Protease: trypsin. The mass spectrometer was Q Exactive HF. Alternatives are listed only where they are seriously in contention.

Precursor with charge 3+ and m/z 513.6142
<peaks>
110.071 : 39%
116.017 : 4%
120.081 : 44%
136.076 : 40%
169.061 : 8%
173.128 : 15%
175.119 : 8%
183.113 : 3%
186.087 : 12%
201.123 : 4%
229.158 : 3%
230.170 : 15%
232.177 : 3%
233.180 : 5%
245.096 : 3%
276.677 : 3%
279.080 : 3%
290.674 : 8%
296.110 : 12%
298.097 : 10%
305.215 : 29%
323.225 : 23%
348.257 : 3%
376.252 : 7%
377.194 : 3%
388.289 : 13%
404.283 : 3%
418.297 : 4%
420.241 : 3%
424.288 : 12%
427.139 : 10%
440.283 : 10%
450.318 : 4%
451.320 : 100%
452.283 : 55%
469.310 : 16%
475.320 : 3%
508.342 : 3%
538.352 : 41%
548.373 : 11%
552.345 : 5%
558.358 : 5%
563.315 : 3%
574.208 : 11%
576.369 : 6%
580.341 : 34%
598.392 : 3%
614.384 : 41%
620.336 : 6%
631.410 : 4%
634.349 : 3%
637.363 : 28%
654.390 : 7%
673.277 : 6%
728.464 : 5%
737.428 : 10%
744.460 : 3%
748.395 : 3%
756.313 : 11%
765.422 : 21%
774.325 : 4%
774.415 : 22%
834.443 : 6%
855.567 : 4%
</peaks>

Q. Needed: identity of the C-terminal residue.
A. Lysine, i.e. K.

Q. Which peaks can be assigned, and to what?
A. 451.32 y1, 452.28 b1, 120.08 immonium F, 614.38 y2, 136.08 immonium Y, 580.34 b2, 305.22 cleaved tag, 637.36 b3, 774.42 y3, 765.42 b4, 186.09 int(QG), 424.29 a1, 737.43 a4, 620.34 b3-NH3, 552.35 a2, 563.32 b2-NH3, 748.40 b4-NH3

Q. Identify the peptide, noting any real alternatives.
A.
1. [TMTpro]-FQGQC[Carbamidomethyl]YK[TMTpro] - confident

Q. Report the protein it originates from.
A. Versican core protein (Fragments) (Vcan, Q9ERB4), residues 2518 to 2524; it is shared, with other genes numbering 1.

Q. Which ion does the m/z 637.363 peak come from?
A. The m/z 637.363 peak is b3, meaning the first 3 residues (FQG), charge 1+.

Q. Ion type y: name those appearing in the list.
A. y1, y2 and y3.